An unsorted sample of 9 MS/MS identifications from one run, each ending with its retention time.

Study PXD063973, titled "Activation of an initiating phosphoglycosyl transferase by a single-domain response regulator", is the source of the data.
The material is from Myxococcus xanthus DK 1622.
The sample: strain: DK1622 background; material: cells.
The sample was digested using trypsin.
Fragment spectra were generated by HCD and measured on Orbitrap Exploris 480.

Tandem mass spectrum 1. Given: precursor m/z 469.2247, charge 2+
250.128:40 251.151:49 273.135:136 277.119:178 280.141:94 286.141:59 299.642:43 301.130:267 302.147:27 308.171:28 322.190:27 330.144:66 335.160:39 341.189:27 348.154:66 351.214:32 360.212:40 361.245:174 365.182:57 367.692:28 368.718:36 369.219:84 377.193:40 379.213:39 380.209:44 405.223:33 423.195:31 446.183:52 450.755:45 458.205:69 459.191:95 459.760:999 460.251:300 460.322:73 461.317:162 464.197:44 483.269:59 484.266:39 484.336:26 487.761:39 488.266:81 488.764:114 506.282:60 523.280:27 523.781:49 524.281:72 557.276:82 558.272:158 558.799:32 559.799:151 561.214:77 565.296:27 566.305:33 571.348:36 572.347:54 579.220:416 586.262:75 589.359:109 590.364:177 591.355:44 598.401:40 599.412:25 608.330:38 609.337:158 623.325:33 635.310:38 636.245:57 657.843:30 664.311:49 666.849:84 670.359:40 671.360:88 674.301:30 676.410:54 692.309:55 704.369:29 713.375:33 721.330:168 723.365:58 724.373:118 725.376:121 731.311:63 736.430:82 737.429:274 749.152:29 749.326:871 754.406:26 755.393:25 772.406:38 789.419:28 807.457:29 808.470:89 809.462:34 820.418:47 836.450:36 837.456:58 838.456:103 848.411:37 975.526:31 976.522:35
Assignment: HYYDIGVA (0.90)
Assigned peaks: b2 at 301.130, b3 at 464.197, b4 at 579.220, b5 at 692.309, b6 at 749.326, b3-H2O at 446.183, b4-H2O at 561.214, b5-H2O at 674.301, b6-H2O at 731.311, a2 at 273.135, a5 at 664.311, a6 at 721.330, internal DIG at 286.141
Recorded at 20.3 min

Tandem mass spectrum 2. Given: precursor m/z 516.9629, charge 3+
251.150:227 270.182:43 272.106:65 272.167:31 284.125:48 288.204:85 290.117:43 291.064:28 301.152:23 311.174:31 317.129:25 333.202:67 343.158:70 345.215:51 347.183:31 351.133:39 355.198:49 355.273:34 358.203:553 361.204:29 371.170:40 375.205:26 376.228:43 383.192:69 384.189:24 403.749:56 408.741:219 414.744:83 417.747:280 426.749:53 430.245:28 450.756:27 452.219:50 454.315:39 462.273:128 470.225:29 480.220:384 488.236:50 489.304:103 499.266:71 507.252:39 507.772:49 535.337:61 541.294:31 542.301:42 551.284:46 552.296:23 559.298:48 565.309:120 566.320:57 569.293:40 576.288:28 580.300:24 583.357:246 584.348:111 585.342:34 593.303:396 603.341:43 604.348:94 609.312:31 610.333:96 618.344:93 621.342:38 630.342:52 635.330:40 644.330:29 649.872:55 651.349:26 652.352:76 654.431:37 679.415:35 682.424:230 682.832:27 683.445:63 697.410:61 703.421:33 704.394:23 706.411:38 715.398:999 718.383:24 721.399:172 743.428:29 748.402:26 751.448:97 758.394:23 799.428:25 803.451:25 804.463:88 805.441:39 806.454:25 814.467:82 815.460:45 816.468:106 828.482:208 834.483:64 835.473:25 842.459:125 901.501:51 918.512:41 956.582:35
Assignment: HINDLKLPEGVSVK (0.99)
Assigned peaks: y5 at 489.304, y6 at 618.344, y7 at 715.398, y7^2 at 358.203, y8 at 828.482, y8^2 at 414.744, y9 at 956.582, y10^2 at 535.337, y12^2 at 649.872, y13^2 at 706.411, b2 at 251.150, b4 at 480.220, b5 at 593.303, b6 at 721.399, b6^2 at 361.204, b7 at 834.483, b7^2 at 417.747, b10^2 at 559.298, b12^2 at 652.352, y13-H2O^2 at 697.410, b3-H2O at 347.183, b7-H2O at 816.468, b7-H2O^2 at 408.741, a5 at 565.309, internal PEG at 284.125, internal LKL at 355.273, internal PEGV at 383.192, internal PEGVS at 470.225, internal PEGVSV at 569.293
Recorded at 20.3 min

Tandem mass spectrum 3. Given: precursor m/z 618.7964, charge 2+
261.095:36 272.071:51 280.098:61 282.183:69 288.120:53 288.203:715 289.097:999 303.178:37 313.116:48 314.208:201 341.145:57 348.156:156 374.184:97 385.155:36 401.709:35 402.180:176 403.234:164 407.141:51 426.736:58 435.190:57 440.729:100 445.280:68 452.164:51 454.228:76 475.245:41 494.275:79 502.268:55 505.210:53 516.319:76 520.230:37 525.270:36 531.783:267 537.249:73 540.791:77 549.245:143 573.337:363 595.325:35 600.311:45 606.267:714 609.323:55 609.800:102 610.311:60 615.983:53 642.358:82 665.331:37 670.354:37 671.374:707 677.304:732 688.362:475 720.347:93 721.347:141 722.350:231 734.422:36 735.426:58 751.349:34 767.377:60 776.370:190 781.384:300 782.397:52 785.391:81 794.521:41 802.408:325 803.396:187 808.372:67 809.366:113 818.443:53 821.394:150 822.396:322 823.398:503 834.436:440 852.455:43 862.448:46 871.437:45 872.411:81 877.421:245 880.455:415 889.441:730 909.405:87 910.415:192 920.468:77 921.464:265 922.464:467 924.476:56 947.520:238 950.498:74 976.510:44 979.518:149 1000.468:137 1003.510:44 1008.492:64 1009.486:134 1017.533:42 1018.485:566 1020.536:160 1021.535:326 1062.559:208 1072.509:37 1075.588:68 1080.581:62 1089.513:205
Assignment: FAESNN[+0.9840]GLDLR (0.99)
Assigned peaks: y2 at 288.203, y3 at 403.234, y4 at 516.319, y5 at 573.337, y6 at 688.362, y7 at 802.408, y7^2 at 401.709, y8 at 889.441, y9 at 1018.485, y10 at 1089.513, b3 at 348.156, b4 at 435.190, y6-H2O at 670.354, y7-NH3 at 785.391, y8-H2O at 871.437, y8-NH3 at 872.411, y9-H2O at 1000.468, y10-NH3 at 1072.509, precursor-H2O^2 at 609.800, internal AES at 288.120
Recorded at 20.1 min

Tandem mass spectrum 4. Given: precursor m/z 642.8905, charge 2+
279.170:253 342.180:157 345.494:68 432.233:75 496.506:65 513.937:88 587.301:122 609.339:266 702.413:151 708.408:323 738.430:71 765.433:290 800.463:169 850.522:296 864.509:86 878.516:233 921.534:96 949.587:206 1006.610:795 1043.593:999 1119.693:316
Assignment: LKPPFPAVVGLF (0.99)
Assigned peaks: y2 at 279.170, y7 at 702.413, y10 at 1043.593, b8 at 850.522, b9 at 949.587, b10 at 1006.610, b11 at 1119.693, internal PPF at 342.180, internal PPFPAV at 609.339
Recorded at 40.4 min

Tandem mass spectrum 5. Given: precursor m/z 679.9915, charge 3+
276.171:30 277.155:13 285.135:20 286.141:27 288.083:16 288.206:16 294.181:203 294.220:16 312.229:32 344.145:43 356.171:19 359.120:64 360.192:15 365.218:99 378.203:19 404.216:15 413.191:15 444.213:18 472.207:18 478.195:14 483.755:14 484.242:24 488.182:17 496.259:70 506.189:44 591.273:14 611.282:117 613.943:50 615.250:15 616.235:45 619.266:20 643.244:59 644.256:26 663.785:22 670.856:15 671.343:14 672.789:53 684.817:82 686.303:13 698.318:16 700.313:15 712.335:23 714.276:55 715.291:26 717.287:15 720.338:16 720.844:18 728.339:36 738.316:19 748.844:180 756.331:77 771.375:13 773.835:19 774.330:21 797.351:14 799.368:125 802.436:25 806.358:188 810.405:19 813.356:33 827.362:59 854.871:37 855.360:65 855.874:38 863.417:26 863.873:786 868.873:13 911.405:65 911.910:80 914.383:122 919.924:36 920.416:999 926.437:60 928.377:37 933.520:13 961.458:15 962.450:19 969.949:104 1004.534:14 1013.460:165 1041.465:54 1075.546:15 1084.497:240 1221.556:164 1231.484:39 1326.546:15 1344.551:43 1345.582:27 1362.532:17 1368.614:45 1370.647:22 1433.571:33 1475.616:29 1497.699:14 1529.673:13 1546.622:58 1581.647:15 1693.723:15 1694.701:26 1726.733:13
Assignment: VVIN[+0.9840]DGAFHAVDSSEMAFK (0.99)
Assigned peaks: y2 at 294.181, y3 at 365.218, y4 at 496.259, y6 at 712.335, y7 at 799.368, y9 at 1013.460, y10 at 1084.497, y11 at 1221.556, y11^2 at 611.282, y12 at 1368.614, y12^2 at 684.817, y13^2 at 720.338, y14^2 at 748.844, y15^2 at 806.358, y16 at 1726.733, y16^2 at 863.873, y17^2 at 920.416, y17^3 at 613.943, y18^2 at 969.949, b3 at 312.229, y2-H2O at 276.171, y2-NH3 at 277.155, y15-H2O^2 at 797.351, y16-H2O^2 at 854.871, y16-NH3^2 at 855.360, y17-H2O^2 at 911.405, y17-NH3^2 at 911.910, b3-H2O at 294.220, internal FH at 285.135, internal AVD at 286.141, internal N[+0.9840]DG at 288.083, internal IN[+0.9840]D at 344.145, internal AFH at 356.171, internal N[+0.9840]DGA at 359.120, internal GAFH at 413.191, y13^2 isotope at 720.844
Recorded at 27.0 min

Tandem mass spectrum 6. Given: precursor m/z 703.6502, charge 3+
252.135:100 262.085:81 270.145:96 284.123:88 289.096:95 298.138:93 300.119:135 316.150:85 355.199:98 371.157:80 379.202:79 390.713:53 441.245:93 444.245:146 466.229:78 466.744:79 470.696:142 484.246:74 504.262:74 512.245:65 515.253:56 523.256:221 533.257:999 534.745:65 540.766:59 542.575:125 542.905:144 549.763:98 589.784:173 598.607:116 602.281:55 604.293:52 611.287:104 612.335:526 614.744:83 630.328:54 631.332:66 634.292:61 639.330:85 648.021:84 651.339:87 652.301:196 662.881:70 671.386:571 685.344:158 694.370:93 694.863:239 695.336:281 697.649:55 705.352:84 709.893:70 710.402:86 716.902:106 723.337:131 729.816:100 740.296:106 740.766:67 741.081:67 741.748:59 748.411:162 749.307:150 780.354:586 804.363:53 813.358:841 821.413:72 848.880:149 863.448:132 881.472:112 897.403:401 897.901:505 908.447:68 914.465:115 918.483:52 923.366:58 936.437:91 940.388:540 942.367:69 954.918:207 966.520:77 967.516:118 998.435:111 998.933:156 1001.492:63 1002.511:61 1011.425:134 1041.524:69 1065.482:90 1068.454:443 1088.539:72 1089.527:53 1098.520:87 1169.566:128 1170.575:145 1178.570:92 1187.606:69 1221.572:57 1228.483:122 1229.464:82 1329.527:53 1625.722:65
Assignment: KISDPAPATC[+57.0215]GAC[+57.0215]GAEGSMTK (0.99)
Assigned peaks: y3 at 379.202, y4 at 466.229, y5 at 523.256, y6 at 652.301, y7 at 723.337, y8 at 780.354, y9 at 940.388, y9^2 at 470.696, y10 at 1011.425, y11 at 1068.454, y12 at 1228.483, y12^2 at 614.744, y13 at 1329.527, y15^2 at 749.307, b4 at 444.245, b6 at 612.335, b7^2 at 355.199, b8^2 at 390.713, b9 at 881.472, b9^2 at 441.245, b11 at 1098.520, b11^2 at 549.763, b12 at 1169.566, y6-H2O at 634.292, y9-NH3 at 923.366, y15-H2O^2 at 740.296, b9-H2O at 863.448, b10-H2O^2 at 512.245, b11-H2O^2 at 540.766, b17-H2O at 1625.722, b17-H2O^2 at 813.358, precursor-H2O^3 at 697.649, internal PAT-H2O at 252.135, internal PAT at 270.145, internal DPA at 284.123, internal C[+57.0215]GA at 289.096, internal ISD-H2O at 298.138, internal SDP at 300.119, internal ISD at 316.150, internal SDPA at 371.157, b12 isotope at 1170.575
Recorded at 13.6 min

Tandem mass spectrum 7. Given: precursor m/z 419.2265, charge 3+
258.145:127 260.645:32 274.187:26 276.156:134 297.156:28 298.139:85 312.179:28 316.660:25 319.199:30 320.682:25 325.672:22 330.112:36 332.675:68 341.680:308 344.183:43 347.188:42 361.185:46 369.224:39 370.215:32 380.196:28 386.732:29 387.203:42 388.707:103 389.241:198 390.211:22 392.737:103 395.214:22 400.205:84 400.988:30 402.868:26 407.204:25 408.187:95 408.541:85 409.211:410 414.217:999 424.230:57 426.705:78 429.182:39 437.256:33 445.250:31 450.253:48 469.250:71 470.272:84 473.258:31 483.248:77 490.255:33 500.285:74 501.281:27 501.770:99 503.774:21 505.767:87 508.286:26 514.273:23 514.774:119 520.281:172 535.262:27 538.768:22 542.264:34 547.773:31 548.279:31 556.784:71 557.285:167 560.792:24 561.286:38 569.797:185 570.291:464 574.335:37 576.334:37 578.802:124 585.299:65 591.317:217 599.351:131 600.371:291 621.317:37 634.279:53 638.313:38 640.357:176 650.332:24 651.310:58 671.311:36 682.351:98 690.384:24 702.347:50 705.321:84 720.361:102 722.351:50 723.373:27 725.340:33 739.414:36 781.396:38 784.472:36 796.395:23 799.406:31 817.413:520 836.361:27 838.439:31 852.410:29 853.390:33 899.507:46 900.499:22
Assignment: VQEDGKVRPLD (0.99)
Assigned peaks: y3 at 344.183, y4 at 500.285, y5 at 599.351, y7 at 784.472, y7^2 at 392.737, y8 at 899.507, y8^2 at 450.253, y9^2 at 514.774, y10^2 at 578.802, y9-H2O^2 at 505.767, y10-H2O^2 at 569.797, y10-NH3^2 at 570.291
Recorded at 11.6 min

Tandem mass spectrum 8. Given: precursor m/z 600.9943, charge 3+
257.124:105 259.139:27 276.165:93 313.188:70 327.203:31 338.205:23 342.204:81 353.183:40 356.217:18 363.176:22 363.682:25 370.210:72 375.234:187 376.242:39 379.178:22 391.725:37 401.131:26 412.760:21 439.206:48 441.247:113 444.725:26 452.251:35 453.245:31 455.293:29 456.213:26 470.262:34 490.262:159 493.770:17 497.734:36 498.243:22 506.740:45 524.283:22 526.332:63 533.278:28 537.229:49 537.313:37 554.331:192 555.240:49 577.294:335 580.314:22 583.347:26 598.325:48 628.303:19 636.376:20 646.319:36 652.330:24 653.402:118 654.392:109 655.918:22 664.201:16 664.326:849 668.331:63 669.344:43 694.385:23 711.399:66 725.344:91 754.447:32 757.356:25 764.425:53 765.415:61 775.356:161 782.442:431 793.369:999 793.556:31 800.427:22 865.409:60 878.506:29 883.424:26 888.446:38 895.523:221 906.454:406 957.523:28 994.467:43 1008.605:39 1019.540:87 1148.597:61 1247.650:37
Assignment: ALQQIVEILESSDVTR (0.99)
Assigned peaks: y2 at 276.165, y3 at 375.234, y4 at 490.262, y5 at 577.294, y6 at 664.326, y7 at 793.369, y8 at 906.454, y9 at 1019.540, y11 at 1247.650, b3 at 313.188, b4 at 441.247, b5 at 554.331, b6 at 653.402, b7 at 782.442, b8 at 895.523, b9 at 1008.605, y2-NH3 at 259.139, y6-H2O at 646.319, y7-H2O at 775.356, y8-H2O at 888.446, y8-H2O^2 at 444.725, b6-NH3 at 636.376, b7-H2O at 764.425, b7-NH3 at 765.415, b8-NH3 at 878.506, a5 at 526.332, a7 at 754.447, internal QQ at 257.124, internal EIL-H2O at 338.205, internal IVE at 342.204, internal EIL at 356.217, internal LQQ at 370.210, internal QIVE at 470.262
Recorded at 38.7 min

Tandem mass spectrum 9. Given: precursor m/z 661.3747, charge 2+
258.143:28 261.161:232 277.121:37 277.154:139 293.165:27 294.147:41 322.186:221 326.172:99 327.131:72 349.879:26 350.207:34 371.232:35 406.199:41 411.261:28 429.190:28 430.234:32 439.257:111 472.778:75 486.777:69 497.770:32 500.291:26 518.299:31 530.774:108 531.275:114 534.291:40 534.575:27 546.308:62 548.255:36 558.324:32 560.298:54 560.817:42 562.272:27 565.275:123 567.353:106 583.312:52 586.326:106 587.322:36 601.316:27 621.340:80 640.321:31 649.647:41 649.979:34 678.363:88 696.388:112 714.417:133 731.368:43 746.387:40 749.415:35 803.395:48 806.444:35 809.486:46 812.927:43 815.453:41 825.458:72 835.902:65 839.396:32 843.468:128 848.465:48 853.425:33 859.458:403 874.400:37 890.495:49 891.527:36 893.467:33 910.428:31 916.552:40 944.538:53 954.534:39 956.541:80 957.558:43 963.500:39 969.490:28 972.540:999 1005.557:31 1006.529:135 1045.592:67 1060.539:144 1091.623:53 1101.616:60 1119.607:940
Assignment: YLEKPDLLFLA (0.99)
Assigned peaks: y3 at 350.207, y8 at 916.552, y9 at 1045.592, b2 at 277.154, b3 at 406.199, b4 at 534.291, b7 at 859.458, b7^2 at 430.234, b8 at 972.540, b8^2 at 486.777, b9 at 1119.607, b8-H2O at 954.534, a8 at 944.538, internal EK at 258.143, internal LF at 261.161, internal PDL at 326.172, internal LEK at 371.232, internal PDLL at 439.257, internal PDLLF at 586.326
Recorded at 36.6 min